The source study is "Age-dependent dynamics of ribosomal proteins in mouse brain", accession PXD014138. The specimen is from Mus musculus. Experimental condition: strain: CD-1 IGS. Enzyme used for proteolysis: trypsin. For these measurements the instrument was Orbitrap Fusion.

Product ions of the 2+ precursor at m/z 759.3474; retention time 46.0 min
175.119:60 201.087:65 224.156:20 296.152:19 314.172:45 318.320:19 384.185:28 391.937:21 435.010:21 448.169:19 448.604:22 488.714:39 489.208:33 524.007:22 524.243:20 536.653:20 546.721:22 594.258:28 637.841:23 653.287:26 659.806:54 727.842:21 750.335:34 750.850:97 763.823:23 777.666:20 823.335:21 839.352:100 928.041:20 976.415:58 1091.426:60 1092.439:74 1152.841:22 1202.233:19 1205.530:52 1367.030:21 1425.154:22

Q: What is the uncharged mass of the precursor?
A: (m/z − 1.00728) × 2 = 1516.680 Da.

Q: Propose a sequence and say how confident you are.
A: EALIDHGEEFSDR
Probability correct: 0.99

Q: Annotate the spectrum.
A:
- y1+, 175.119
- b2+, 201.087
- b3+, 314.172
- y8++, 488.714
- y4+, 524.243
- y10-NH3++, 594.258
- y5+, 653.287
- prec-H2O++, 750.335
- y7+, 839.352
- y8+, 976.415
- y9+, 1091.426
- y9+ iso1, 1092.439